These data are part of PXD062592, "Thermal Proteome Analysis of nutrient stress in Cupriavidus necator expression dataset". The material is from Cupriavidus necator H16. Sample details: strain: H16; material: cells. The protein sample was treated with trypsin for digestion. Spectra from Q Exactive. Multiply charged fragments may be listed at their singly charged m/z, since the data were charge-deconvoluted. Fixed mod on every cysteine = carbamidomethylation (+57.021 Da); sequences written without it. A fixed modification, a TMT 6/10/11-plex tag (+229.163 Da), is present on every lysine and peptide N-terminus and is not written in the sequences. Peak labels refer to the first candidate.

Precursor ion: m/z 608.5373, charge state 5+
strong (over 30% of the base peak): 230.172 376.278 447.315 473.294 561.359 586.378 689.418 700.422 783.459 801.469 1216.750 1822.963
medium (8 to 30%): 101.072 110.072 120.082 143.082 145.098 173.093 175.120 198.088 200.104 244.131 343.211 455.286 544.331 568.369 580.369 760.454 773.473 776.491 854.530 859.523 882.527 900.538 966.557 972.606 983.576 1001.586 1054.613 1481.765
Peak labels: y1 +K 376.278, y2 +A 447.315, y3 +N 561.359, y5 +GA 689.418, y6 +A 760.454, y7 +V 859.523, y8 +L 972.606, b3 +AAT 473.294, b4 +L 586.378, b5 +N 700.422, b6 +T 801.469, b7 +V 900.538, b8 +T 1001.586, y3-NH3 544.331, b3-H2O 455.286, b4-H2O 568.369, b6-H2O 783.459, b7-H2O 882.527, b8-H2O 983.576, b9-H2O 1054.613, a6 773.473, internal-AA 143.082, internal-AT-CO 145.098, internal-AT 173.093, internal-AQ 200.104, internal-TAA 244.131, Q immonium 101.072, H immonium 110.072, cleaved tag 230.172
Possible sequences: {"AATLNTVTAAAQCGGDVHVLVAGANAK": "99%"}
Modified residues: only the fixed ones
Calculated mass: 3037.6384 Da
Matched intensity: 75%
Bond coverage: 13 of 26
Measured neutral mass: 3037.650 Da
Residues the ladder does not order: A1-T3, A9-V19, G23-A24